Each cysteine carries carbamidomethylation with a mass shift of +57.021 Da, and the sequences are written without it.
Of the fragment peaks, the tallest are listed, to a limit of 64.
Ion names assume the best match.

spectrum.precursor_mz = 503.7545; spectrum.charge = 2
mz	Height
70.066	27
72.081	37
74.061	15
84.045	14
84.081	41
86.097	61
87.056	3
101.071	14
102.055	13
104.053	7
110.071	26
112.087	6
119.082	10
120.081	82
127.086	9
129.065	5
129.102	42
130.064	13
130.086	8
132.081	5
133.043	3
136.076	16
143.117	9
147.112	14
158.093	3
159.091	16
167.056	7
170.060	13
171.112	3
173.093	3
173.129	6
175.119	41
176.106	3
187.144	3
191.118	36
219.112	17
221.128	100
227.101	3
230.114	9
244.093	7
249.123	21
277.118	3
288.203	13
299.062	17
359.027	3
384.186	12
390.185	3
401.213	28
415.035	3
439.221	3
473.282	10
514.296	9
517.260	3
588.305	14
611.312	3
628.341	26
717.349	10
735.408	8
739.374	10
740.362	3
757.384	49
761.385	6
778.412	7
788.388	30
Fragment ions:
y1 +R 175.119
y3 +PE 401.213
y4 +L 514.296
y5 +N 628.341
y6 +E 757.384
b2 +TF 249.123
y1-NH3 158.093
y3-NH3 384.186
y5-NH3 611.312
y6-H2O 739.374
y6-NH3 740.362
a1 74.061
a2 221.128
internal-PE 227.101
internal-EN 244.093
internal-FE 277.118
imm(P) 70.066
imm(E-H2O) 84.045
imm(L/I) 86.097
imm(N) 87.056
imm(E) 102.055
imm(R-NH3) 112.087
imm(F) 120.081
Suggested sequence: TFENLPER as its M+1 isotope (prob. 90%)
Modifications: none | Elemental formula: C44H68N12O15 | Bonds covered: 5 of 7 | Measured neutral mass: 1005.494 Da (M+1 peak) | Residues whose order the peaks leave open: T1-F2, P6-E7
Likely also present: AFAEDLNAR/2 at m/z 503.75, with b2 219.112, y4 473.282, y5 588.305, y6 717.349, y7 788.388

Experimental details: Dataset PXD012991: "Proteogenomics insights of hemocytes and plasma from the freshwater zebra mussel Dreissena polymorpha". Derived from Dreissena polymorpha. Proteins were cut into peptides with trypsin. Measured on Q Exactive.